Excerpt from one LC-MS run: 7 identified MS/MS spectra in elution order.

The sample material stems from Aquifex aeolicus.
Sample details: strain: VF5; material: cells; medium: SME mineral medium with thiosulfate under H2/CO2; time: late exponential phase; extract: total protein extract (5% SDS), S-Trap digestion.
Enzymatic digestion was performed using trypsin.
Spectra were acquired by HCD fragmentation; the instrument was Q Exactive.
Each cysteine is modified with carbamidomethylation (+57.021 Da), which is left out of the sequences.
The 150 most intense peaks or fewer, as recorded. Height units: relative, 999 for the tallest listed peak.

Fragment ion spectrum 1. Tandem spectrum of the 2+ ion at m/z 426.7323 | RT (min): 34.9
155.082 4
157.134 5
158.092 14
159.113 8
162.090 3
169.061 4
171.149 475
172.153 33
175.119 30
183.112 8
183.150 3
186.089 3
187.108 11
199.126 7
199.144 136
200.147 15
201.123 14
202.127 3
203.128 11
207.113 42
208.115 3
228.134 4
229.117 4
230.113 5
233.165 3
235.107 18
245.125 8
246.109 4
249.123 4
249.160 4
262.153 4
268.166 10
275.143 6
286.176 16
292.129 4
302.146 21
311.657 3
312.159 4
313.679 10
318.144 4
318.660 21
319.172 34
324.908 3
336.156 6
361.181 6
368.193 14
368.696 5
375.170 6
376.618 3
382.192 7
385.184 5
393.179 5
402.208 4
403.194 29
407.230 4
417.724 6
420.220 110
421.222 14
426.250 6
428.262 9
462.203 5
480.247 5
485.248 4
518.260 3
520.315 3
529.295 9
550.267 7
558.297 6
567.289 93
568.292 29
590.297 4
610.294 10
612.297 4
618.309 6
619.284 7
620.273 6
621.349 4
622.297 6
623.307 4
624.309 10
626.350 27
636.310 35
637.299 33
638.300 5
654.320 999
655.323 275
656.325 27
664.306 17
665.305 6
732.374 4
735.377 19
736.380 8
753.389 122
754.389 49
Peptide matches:
1) VVSFTGSR [0.99]
Chemical formula: C37H61N11O12 | Precursor mass error: -0.1 ppm | Intensity explained: 90% | Cleavages seen: 7 of 7 | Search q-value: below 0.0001 | Neutral mass: 851.450 Da
Peak assignments: 175.119 [y1], 262.153 [y2], 319.172 [y3], 420.220 [y4], 567.289 [y5], 654.320 [y6], 753.389 [y7], 199.144 [b2], 286.176 [b3], 158.092 [y1-17], 245.125 [y2-17], 302.146 [y3-17], 402.208 [y4-18], 403.194 [y4-17], 550.267 [y5-17], 275.143 [y5-18^2+], 636.310 [y6-18], 637.299 [y6-17], 318.660 [y6-18^2+], 735.377 [y7-18], 368.193 [y7-18^2+], 268.166 [b3-18], 171.149 [a2], 417.724 [prec-18^2+], 159.113 [VS-28 internal], 187.108 [VS internal], 207.113 [SF-28 internal], 235.107 [SF internal], 246.109 [TGS internal], 249.123 [FT internal], 318.144 [SFT-18 internal], 336.156 [SFT internal], 393.179 [SFTG internal], 172.153 [a2 iso1], 200.147 [b2 iso1], 208.115 [SF-28 internal iso1], 368.696 [y7-18^2+ iso1], 421.222 [y4 iso1], 568.292 [y5 iso1], 638.300 [y6-17 iso1], 655.323 [y6 iso1], 656.325 [y6 iso2], 736.380 [y7-18 iso1], 754.389 [y7 iso1]

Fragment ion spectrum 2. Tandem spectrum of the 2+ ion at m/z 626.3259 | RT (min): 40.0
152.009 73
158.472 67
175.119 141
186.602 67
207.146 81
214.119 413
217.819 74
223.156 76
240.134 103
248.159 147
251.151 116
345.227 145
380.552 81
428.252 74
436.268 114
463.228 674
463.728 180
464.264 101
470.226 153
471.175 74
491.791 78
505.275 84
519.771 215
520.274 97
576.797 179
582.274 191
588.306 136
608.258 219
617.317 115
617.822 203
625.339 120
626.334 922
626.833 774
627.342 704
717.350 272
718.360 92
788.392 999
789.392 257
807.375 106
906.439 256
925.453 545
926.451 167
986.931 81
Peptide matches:
1) VNLHAENEGLR [0.99]
Chemical formula: C52H86N18O18 | Precursor mass error: +0.4 ppm | Intensity explained: 53% | Cleavages seen: 8 of 10 | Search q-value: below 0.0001 | Neutral mass: 1250.637 Da
Peak assignments: 175.119 [y1], 345.227 [y3], 588.306 [y5], 717.350 [y6], 788.392 [y7], 925.453 [y8], 463.228 [y8^2+], 519.771 [y9^2+], 576.797 [y10^2+], 214.119 [b2], 464.264 [b4], 436.268 [a4], 617.317 [prec-18^2+], 617.822 [prec-17^2+], 223.156 [LH-28 internal], 251.151 [LH internal], 463.728 [y8^2+ iso1], 520.274 [y9^2+ iso1], 789.392 [y7 iso1], 926.451 [y8 iso1]

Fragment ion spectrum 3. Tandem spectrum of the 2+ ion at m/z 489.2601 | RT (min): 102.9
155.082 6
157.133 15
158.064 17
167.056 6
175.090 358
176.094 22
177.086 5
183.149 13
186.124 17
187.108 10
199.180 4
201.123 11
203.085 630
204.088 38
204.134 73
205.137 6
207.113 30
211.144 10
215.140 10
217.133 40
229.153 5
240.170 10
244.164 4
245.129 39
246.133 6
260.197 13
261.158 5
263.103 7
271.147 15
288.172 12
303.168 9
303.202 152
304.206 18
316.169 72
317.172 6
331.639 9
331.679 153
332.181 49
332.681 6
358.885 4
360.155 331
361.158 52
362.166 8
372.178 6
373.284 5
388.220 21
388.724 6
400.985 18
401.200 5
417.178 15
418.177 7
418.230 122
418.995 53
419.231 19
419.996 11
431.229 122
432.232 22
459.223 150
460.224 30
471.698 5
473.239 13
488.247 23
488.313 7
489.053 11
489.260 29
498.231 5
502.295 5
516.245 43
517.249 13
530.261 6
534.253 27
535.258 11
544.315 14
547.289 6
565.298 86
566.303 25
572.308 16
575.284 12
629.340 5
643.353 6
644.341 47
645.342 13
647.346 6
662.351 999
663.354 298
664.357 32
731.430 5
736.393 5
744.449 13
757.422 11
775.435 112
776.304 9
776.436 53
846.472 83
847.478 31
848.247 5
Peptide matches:
1) MAIPFDVGK [0.99]
Chemical formula: C45H72N10O12S | Precursor mass error: +0.5 ppm | Intensity explained: 87% | Cleavages seen: 7 of 8 | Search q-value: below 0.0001 | Neutral mass: 976.506 Da
Peak assignments: 204.134 [y2], 303.202 [y3], 418.230 [y4], 565.298 [y5], 662.351 [y6], 331.679 [y6^2+], 775.435 [y7], 388.220 [y7^2+], 846.472 [y8], 203.085 [b2], 316.169 [b3], 186.124 [y2-18], 187.108 [y2-17], 401.200 [y4-17], 547.289 [y5-18], 644.341 [y6-18], 757.422 [y7-18], 175.090 [a2], 288.172 [a3], 489.260 [prec^2+], 183.149 [IP-28 internal], 211.144 [IP internal], 217.133 [PF-28 internal], 245.129 [PF internal], 263.103 [FD internal], 360.155 [PFD internal], 459.223 [PFDV internal], 473.239 [IPFD internal], 516.245 [PFDVG internal], 176.094 [a2 iso1], 204.088 [b2 iso1], 205.137 [y2 iso1], 246.133 [PF internal iso1], 304.206 [y3 iso1], 317.172 [b3 iso1], 332.181 [y6^2+ iso1], 332.681 [y6^2+ iso2], 361.158 [PFD internal iso1], 388.724 [y7^2+ iso1], 419.231 [y4 iso1], 460.224 [PFDV internal iso1], 517.249 [PFDVG internal iso1], 566.303 [y5 iso1], 645.342 [y6-18 iso1], 663.354 [y6 iso1], 664.357 [y6 iso2], 776.436 [y7 iso1], 847.478 [y8 iso1]

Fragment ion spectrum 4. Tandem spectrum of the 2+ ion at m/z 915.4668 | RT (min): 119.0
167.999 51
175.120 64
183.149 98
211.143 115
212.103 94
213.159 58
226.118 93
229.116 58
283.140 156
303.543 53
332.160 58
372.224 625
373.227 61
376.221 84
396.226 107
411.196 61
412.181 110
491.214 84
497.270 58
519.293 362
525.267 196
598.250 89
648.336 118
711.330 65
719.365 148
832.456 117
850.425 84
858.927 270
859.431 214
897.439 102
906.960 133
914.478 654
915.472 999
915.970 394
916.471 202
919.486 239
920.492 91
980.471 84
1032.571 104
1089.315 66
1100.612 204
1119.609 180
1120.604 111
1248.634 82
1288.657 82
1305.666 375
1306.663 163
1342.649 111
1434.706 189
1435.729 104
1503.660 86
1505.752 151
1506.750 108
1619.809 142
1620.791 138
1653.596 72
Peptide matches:
1) LPNAEGESISLAEFPQK [0.99]
Chemical formula: C81H128N20O28 | Precursor mass error: -0.9 ppm | Intensity explained: 76% | Cleavages seen: 14 of 16 | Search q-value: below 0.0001 | Neutral mass: 1828.919 Da
Peak assignments: 372.224 [y3], 519.293 [y4], 648.336 [y5], 719.365 [y6], 832.456 [y7], 919.486 [y8], 1032.571 [y9], 1119.609 [y10], 1248.634 [y11], 1305.666 [y12], 1434.706 [y13], 1505.752 [y14], 1619.809 [y15], 858.927 [y16^2+], 211.143 [b2], 396.226 [b4], 525.267 [b5], 711.330 [b7], 1288.657 [y12-17], 980.471 [b10-18], 183.149 [a2], 497.270 [a5], 906.960 [prec-17^2+], 915.472 [prec^2+], 212.103 [PN internal], 226.118 [PQ internal], 283.140 [PNA internal], 412.181 [PNAE internal], 598.250 [PNAEGE internal], 373.227 [y3 iso1], 859.431 [y16^2+ iso1], 915.970 [prec^2+ iso1], 916.471 [prec^2+ iso2], 920.492 [y8 iso1], 1120.604 [y10 iso1], 1306.663 [y12 iso1], 1506.750 [y14 iso1]

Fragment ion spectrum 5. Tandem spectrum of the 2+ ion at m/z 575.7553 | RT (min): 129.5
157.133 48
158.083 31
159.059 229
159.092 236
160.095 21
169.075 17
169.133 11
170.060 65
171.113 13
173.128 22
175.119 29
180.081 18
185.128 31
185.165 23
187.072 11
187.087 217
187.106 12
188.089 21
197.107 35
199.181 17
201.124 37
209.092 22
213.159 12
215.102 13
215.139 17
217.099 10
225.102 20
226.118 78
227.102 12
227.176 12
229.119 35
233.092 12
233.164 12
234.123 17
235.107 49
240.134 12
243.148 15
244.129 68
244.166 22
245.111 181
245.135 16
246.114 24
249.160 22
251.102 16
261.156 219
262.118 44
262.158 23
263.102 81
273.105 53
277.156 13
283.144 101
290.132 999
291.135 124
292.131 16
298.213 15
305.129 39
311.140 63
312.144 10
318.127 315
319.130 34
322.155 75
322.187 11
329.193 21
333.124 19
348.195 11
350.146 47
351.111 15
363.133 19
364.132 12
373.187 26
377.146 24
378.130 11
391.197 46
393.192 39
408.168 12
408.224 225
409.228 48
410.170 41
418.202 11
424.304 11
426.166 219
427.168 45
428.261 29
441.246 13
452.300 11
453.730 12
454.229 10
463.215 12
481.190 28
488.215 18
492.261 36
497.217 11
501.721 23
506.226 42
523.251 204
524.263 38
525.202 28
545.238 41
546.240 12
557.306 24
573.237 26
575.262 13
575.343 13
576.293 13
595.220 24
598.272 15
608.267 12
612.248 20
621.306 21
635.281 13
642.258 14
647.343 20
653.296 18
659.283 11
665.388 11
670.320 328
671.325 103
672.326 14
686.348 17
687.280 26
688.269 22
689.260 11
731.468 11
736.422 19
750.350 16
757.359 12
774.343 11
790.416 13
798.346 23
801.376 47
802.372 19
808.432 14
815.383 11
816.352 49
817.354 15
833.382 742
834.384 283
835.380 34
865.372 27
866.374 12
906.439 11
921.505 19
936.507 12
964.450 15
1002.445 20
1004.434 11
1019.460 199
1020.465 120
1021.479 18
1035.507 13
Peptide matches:
1) MWYFDFNK [0.99]
Chemical formula: C57H71N11O13S | Precursor mass error: +0.6 ppm | Intensity explained: 66% | Cleavages seen: 6 of 7 | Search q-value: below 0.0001 | Neutral mass: 1149.496 Da
Peak assignments: 261.156 [y2], 408.224 [y3], 523.251 [y4], 670.320 [y5], 833.382 [y6], 1019.460 [y7], 318.127 [b2], 481.190 [b3], 243.148 [y2-18], 244.129 [y2-17], 391.197 [y3-17], 506.226 [y4-17], 653.296 [y5-17], 816.352 [y6-17], 1002.445 [y7-17], 501.721 [y7-17^2+], 290.132 [a2], 234.123 [FN-28 internal], 235.107 [FD-28 internal], 262.118 [FN internal], 263.102 [FD internal], 283.144 [YF-28 internal], 311.140 [YF internal], 377.146 [DFN internal], 410.170 [FDF internal], 426.166 [YFD internal], 497.217 [WYF internal], 573.237 [YFDF internal], 612.248 [WYFD internal], 159.092 [immonium W], 160.095 [immonium W iso1], 245.135 [y2-17 iso1], 262.158 [y2 iso1], 291.135 [a2 iso1], 312.144 [YF internal iso1], 319.130 [b2 iso1], 409.228 [y3 iso1], 427.168 [YFD internal iso1], 671.325 [y5 iso1], 672.326 [y5 iso2], 817.354 [y6-17 iso1], 834.384 [y6 iso1], 835.380 [y6 iso2], 1020.465 [y7 iso1]

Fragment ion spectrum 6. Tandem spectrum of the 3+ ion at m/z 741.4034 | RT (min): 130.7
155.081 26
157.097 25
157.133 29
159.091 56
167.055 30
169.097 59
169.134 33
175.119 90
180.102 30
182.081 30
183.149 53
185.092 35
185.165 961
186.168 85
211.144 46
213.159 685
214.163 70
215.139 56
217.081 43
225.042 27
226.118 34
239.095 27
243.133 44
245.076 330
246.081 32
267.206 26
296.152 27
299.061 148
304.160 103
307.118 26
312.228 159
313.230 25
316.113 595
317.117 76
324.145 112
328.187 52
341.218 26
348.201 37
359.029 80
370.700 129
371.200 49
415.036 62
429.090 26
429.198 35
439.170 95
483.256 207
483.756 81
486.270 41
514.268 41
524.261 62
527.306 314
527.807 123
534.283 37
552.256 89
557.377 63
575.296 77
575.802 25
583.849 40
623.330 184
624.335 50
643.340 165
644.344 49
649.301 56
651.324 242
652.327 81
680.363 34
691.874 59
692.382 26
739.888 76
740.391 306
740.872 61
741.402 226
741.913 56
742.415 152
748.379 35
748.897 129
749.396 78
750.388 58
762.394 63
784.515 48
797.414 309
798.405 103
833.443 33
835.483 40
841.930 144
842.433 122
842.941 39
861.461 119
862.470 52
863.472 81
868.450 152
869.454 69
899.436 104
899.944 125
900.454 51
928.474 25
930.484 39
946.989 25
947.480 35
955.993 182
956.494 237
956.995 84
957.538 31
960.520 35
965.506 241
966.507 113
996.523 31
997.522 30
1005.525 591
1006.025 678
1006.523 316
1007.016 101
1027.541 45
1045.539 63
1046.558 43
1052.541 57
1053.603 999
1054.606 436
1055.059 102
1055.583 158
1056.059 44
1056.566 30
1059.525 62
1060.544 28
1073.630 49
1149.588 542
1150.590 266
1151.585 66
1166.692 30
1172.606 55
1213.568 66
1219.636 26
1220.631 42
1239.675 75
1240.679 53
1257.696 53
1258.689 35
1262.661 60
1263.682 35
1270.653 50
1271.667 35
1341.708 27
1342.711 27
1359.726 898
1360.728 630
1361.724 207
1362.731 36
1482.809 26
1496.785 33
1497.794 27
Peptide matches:
1) IVVIDWHPLPSPAGPPLEER [0.99]
Chemical formula: C104H160N26O28 | Precursor mass error: -0.5 ppm | Intensity explained: 64% | Cleavages seen: 17 of 19 | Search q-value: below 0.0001 | Neutral mass: 2221.188 Da
Peak assignments: 175.119 [y1], 304.160 [y2], 643.340 [y5], 370.700 [y6^2+], 797.414 [y7], 868.450 [y8], 965.506 [y9], 483.256 [y9^2+], 1052.541 [y10], 1149.588 [y11], 575.296 [y11^2+], 1262.661 [y12], 1359.726 [y13], 680.363 [y13^2+], 1496.785 [y14], 748.897 [y14^2+], 841.930 [y15^2+], 899.436 [y16^2+], 955.993 [y17^2+], 1005.525 [y18^2+], 1055.059 [y19^2+], 213.159 [b2], 312.228 [b3], 863.472 [b7], 960.520 [b8], 1257.696 [b11], 1482.809 [b14], 623.330 [y12-17^2+], 1341.708 [y13-18], 946.989 [y17-18^2+], 996.523 [y18-18^2+], 1046.558 [y19-17^2+], 1239.675 [b11-18], 185.165 [a2], 835.483 [a7], 741.402 [prec^3+], 155.081 [GP internal], 157.097 [PS-28 internal], 169.097 [PA internal], 183.149 [PL-28 internal], 185.092 [PS internal], 211.144 [PL internal], 215.139 [LE-28 internal], 226.118 [PAG internal], 243.133 [LE internal], 296.152 [WH-28 internal], 324.145 [WH internal], 328.187 [VID internal], 348.201 [HPL internal], 439.170 [DWH internal], 514.268 [VIDW internal], 534.283 [WHPL internal], 552.256 [IDWH internal], 159.091 [immonium W], 186.168 [a2 iso1], 214.163 [b2 iso1], 313.230 [b3 iso1], 371.200 [y6^2+ iso1], 483.756 [y9^2+ iso1], 575.802 [y11^2+ iso1], 644.344 [y5 iso1], 749.396 [y14^2+ iso1], 842.433 [y15^2+ iso1], 842.941 [y15^2+ iso2], 869.454 [y8 iso1], 899.944 [y16^2+ iso1], 956.494 [y17^2+ iso1], 956.995 [y17^2+ iso2], 966.507 [y9 iso1], 1006.025 [y18^2+ iso1], 1006.523 [y18^2+ iso2], 1007.016 [y18^2+ iso3], 1150.590 [y11 iso1], 1151.585 [y11 iso2], 1240.679 [b11-18 iso1], 1258.689 [b11 iso1], 1342.711 [y13-18 iso1], 1360.728 [y13 iso1], 1361.724 [y13 iso2], 1362.731 [y13 iso3], 1497.794 [y14 iso1]

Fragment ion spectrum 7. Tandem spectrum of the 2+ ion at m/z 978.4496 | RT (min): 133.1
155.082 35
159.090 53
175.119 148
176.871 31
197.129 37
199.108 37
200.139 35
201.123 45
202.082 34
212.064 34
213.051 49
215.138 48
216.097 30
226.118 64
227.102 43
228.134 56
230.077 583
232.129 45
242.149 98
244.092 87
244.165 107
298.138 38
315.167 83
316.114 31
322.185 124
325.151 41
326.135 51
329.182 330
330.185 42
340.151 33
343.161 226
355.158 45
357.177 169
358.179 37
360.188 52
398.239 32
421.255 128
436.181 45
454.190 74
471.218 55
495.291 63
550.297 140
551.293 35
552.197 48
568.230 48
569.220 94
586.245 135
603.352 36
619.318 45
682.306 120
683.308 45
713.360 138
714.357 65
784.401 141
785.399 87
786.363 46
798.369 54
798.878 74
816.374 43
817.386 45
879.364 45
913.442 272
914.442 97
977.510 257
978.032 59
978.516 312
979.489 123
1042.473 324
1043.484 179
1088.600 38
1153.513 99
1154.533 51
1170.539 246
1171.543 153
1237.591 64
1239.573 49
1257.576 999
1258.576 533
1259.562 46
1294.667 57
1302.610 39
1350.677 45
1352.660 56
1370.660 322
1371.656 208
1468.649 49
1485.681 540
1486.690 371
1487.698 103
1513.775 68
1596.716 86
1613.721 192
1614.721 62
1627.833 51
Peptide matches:
1) DNLQDLSQEEAYEVFR [0.99]
Chemical formula: C84H126N22O32 | Precursor mass error: -3.2 ppm | Intensity explained: 76% | Cleavages seen: 14 of 15 | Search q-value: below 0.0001 | Neutral mass: 1954.885 Da
Peak assignments: 175.119 [y1], 322.185 [y2], 421.255 [y3], 550.297 [y4], 713.360 [y5], 784.401 [y6], 913.442 [y7], 1042.473 [y8], 1170.539 [y9], 1257.576 [y10], 1370.660 [y11], 1485.681 [y12], 230.077 [b2], 343.161 [b3], 471.218 [b4], 586.245 [b5], 786.363 [b7], 1153.513 [y9-17], 1239.573 [y10-18], 1352.660 [y11-18], 1468.649 [y12-17], 1596.716 [y13-17], 798.369 [y13-18^2+], 212.064 [b2-18], 213.051 [b2-17], 325.151 [b3-18], 326.135 [b3-17], 454.190 [b4-17], 568.230 [b5-18], 569.220 [b5-17], 682.306 [b6-17], 202.082 [a2], 315.167 [a3], 200.139 [NL-28 internal], 201.123 [LS internal], 216.097 [SQ internal], 228.134 [NL internal], 242.149 [LQ internal], 244.092 [QD internal], 329.182 [LSQ internal], 357.177 [LQD internal], 330.185 [LSQ internal iso1], 358.179 [LQD internal iso1], 683.308 [b6-17 iso1], 714.357 [y5 iso1], 785.399 [y6 iso1], 798.878 [y13-18^2+ iso1], 914.442 [y7 iso1], 1043.484 [y8 iso1], 1171.543 [y9 iso1], 1258.576 [y10 iso1], 1371.656 [y11 iso1], 1486.690 [y12 iso1], 1487.698 [y12 iso2]